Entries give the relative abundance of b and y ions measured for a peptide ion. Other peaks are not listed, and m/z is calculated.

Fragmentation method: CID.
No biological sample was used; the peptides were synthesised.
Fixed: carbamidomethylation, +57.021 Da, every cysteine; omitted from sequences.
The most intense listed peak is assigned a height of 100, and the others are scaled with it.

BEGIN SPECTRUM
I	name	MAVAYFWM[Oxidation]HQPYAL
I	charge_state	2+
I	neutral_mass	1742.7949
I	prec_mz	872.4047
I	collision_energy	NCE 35
mz | intensity [%] | Annotation
--- | --- | ---
1541.725 | 2 | y(12)
1442.656 | 4 | y(11)
1371.619 | 7 | y(10)
1281.554 | 28 | b(10)
1208.556 | 14 | y(9)
1153.496 | 3 | b(9)
1061.487 | 15 | y(8)
1016.437 | 8 | b(8)
806.857 | 100 | b(13) 2+
771.339 | 78 | b(12) 2+
728.373 | 10 | y(6)
721.832 | 17 | y(11) 2+
689.807 | 17 | b(11) 2+
686.313 | 3 | y(10) 2+
683.322 | 9 | b(6)
641.281 | 18 | b(10) 2+
591.314 | 2 | y(5)
536.254 | 4 | b(5)
463.255 | 10 | y(4)
373.190 | 3 | b(4)
302.153 | 3 | b(3)
END SPECTRUM

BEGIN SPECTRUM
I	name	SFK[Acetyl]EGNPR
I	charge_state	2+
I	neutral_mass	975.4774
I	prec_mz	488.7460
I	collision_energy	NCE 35
mz | intensity [%] | Annotation
--- | --- | ---
742.384 | 45 | y(6)
705.320 | 16 | b(6)
591.277 | 3 | b(5)
572.279 | 66 | y(5)
534.256 | 19 | b(4)
445.230 | 7 | y(7) 2+
443.236 | 38 | y(4)
405.213 | 34 | b(3)
386.215 | 7 | y(3)
371.696 | 100 | y(6) 2+
272.172 | 39 | y(2)
235.108 | 11 | b(2)
175.119 | 8 | y(1)
END SPECTRUM

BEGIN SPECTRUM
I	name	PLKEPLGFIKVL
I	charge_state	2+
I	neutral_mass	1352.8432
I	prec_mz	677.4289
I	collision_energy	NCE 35
mz | intensity [%] | Annotation
--- | --- | ---
1143.714 | 12 | y(10)
1123.687 | 8 | b(10)
1015.619 | 18 | y(9)
995.592 | 35 | b(9)
886.576 | 43 | y(8)
882.508 | 11 | b(8)
789.523 | 2 | y(7)
735.440 | 3 | b(7)
628.902 | 8 | y(11) 2+
619.418 | 4 | y(5)
611.882 | 100 | b(11) 2+
572.360 | 22 | y(10) 2+
562.347 | 33 | b(10) 2+
498.300 | 7 | b(9) 2+
472.349 | 5 | y(4)
468.282 | 27 | b(4)
441.758 | 1 | b(8) 2+
359.265 | 7 | y(3)
339.239 | 7 | b(3)
231.170 | 2 | y(2)
211.144 | 3 | b(2)
END SPECTRUM